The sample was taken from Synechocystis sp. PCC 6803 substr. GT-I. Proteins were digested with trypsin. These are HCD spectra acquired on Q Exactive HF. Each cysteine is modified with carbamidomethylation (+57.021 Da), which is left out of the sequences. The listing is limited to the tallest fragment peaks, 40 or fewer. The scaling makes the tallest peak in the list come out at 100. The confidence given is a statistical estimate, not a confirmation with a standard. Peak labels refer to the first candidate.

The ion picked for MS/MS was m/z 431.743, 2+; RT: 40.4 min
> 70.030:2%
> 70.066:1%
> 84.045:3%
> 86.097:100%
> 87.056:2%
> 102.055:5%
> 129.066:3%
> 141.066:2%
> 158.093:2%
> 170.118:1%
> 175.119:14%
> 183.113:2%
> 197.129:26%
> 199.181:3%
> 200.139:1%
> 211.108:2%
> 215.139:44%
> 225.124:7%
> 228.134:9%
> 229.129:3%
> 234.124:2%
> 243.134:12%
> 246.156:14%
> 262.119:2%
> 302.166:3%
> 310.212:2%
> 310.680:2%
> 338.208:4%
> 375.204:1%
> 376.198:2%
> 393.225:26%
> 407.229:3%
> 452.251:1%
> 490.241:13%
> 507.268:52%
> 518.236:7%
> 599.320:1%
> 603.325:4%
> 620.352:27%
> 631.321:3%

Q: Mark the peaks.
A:
175.119,y_1
246.156,y_2
393.225,y_3
507.268,y_4
620.352,y_5
310.680,y_5^2+
243.134,b_2
158.093,y_1-NH3
229.129,y_2-NH3
376.198,y_3-NH3
490.241,y_4-NH3
603.325,y_5-NH3
302.166,y_5-NH3^2+
225.124,b_2-H2O
338.208,b_3-H2O
452.251,b_4-H2O
599.320,b_5-H2O
102.055,a_1
215.139,a_2
200.139,internal-LN-CO
228.134,internal-LN
234.124,internal-NF-CO
262.119,internal-NF
375.204,internal-LNF
84.045,imm(E-H2O)
86.097,imm(L/I)
87.056,imm(N)

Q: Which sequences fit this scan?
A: ELLNFAR
Confidence: 99%
Runners-up: -

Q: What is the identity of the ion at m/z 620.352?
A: That peak, m/z 620.352, is y_5: the last 5 residues (LNFAR), charge 1+.